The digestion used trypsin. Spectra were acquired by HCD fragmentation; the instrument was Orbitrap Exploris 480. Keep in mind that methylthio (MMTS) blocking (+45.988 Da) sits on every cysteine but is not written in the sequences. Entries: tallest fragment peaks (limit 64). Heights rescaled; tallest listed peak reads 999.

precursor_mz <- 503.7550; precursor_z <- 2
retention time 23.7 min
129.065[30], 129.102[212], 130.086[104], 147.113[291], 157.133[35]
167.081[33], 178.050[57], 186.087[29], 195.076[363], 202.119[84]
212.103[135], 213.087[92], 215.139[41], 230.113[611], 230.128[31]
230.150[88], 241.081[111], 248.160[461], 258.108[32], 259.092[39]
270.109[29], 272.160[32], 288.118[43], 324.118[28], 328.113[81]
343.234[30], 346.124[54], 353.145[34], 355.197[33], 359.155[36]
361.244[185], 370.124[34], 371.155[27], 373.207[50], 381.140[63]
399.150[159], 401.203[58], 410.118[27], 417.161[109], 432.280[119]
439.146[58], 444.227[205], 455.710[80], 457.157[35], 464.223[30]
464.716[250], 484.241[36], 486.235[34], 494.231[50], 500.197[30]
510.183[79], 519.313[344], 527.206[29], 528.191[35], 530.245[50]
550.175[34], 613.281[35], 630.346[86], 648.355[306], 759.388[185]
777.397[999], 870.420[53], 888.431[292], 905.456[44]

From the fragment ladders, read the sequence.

The neutral mass calculated from the precursor m/z 503.7550 and charge 2+ is 1005.495 Da.

y series read C-terminus first; origin at water plus a proton (19.018):
y1 147.113: +128.095 = K
y2 248.160: +101.047 = T
y3 361.244: +113.084 = L/I
y4 432.280: +71.036 = A
y5 519.313: +87.033 = S
y6 648.355: +129.042 = E
y7 777.397: +129.042 = E
y8 905.456: +128.059 = Q
MH+ minus the last y ion: 101.05 = T

b ladder, read from the N-terminal end, beginning with a proton (1.007):
b2 230.113: +229.106 = perhaps Q + T (order unknown)
b3 359.155: +129.042 = E

Assigned peptide TQEESALTK, theoretical mass 1005.498 Da. The ladders do not distinguish L from I.

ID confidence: 0.99
Annotation:
129.102 → y1-H2O
130.086 → y1-NH3
147.113 → y1
202.119 → a2
212.103 → b2-H2O
213.087 → b2-NH3
215.139 → int LT
230.113 → b2
230.150 → y2-H2O
241.081 → int EE-H2O
248.160 → y2
258.108 → int QE
259.092 → int EE
270.109 → int ESA-H2O
272.160 → int SAL
288.118 → int ESA
328.113 → int EES-H2O
343.234 → y3-H2O
346.124 → int EES
359.155 → b3
361.244 → y3
373.207 → int SALT
401.203 → int ESAL
417.161 → int EESA
432.280 → y4
444.227 → y8-H2O^2
519.313 → y5
630.346 → y6-H2O
648.355 → y6
759.388 → y7-H2O
777.397 → y7
888.431 → y8-NH3
905.456 → y8